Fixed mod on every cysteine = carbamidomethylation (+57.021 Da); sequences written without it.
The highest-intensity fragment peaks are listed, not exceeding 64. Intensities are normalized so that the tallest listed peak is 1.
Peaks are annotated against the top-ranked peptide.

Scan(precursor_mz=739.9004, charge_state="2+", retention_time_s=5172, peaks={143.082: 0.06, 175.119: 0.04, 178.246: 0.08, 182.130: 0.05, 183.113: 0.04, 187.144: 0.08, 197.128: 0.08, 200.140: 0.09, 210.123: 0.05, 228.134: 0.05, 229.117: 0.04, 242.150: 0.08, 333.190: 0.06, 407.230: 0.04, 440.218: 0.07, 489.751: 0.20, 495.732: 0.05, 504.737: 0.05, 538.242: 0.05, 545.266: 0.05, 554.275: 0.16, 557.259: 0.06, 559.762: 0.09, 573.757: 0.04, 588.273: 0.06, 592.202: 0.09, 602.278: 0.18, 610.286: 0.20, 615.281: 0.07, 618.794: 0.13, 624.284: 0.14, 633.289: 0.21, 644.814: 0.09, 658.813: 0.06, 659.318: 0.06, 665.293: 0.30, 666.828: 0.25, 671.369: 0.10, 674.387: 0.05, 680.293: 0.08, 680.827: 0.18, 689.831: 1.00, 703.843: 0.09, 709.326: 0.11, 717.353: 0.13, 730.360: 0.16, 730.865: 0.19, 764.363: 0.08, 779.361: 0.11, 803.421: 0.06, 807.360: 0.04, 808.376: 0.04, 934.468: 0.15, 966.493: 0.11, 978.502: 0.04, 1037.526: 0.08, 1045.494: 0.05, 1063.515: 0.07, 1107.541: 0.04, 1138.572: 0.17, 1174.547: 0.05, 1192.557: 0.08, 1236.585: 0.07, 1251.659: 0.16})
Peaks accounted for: y1 +R (175.119); y3 +SA (333.190); y6 +LLD (674.387); y7 +E (803.421); y8 +Y (966.493); y9 +A (1037.526); y10 +T (1138.572); y11 +I (1251.659); b2 +QV (228.134); b2-H2O (210.123); a2 (200.140)
Assignment: QVITAYELLDSAR
P(correct): 90%
Modifications: none; Precursor error: +5.8 ppm; Matched intensity: 13%; Cleavages seen: 8 of 12; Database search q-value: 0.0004; Observed mass: 1477.786 Da

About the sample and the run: The sample was sourced from Moorella thermoacetica ATCC 39073. Sample details: strain: ATCC 39073. The protease here was trypsin. The instrument in this experiment was Orbitrap Fusion Lumos; ions were fragmented by HCD.